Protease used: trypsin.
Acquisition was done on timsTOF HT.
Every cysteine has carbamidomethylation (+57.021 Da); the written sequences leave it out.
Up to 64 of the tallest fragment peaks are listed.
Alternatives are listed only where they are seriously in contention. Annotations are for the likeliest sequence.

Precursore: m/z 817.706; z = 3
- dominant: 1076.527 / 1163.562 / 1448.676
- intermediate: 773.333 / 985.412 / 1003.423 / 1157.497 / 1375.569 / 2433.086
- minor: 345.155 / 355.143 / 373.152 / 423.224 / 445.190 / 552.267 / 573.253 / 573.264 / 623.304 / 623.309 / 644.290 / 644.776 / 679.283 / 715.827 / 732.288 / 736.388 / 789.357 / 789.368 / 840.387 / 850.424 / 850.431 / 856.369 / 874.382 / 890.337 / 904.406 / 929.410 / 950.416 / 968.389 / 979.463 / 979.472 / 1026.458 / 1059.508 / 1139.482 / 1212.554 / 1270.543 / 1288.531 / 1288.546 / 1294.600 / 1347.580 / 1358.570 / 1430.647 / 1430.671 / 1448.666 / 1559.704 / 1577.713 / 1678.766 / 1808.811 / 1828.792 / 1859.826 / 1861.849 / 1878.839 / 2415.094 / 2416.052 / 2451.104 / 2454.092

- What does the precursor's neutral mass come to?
  M = (m/z − 1.00728) × 3 = 2450.096 Da.

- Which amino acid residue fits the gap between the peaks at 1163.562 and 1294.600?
  Spacing 131.038 -> methionine (M), residue mass 131.040.

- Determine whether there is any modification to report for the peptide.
  Negative.

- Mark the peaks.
  423.22 -> y3 +FEK, 552.27 -> y4 +E, 623.30 -> y5 +A, 736.39 -> y6 +L, 850.43 -> y7 +N, 979.47 -> y8 +E, 1076.53 -> y9 +P, 1163.56 -> y10 +S, 1294.60 -> y11 +M, 1448.68 -> y13 +PG, 1577.71 -> y14 +E, 789.36 -> y14^2, 1678.77 -> y15 +T, 904.41 -> y16^2 +E, 1878.84 -> y17 +A, 445.19 -> b4, 573.25 -> b5 +Q, 644.29 -> b6 +A, 773.33 -> b7 +E, 874.38 -> b8 +T, 1003.42 -> b9 +E, 1157.50 -> b11 +PG, 1288.53 -> b12 +M, 1375.57 -> b13 +S, 1828.79 -> b17, 1059.51 -> y9-17, 1430.67 -> y13-18, 1559.70 -> y14-18, 856.37 -> b8-18, 985.41 -> b9-18, 1139.48 -> b11-18, 1347.58 -> a13, 2451.10 -> precursor, 373.15 -> int PGMS

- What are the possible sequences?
  LTDDQAETEPGMSPENLAEFEK
ID confidence: confident, 99%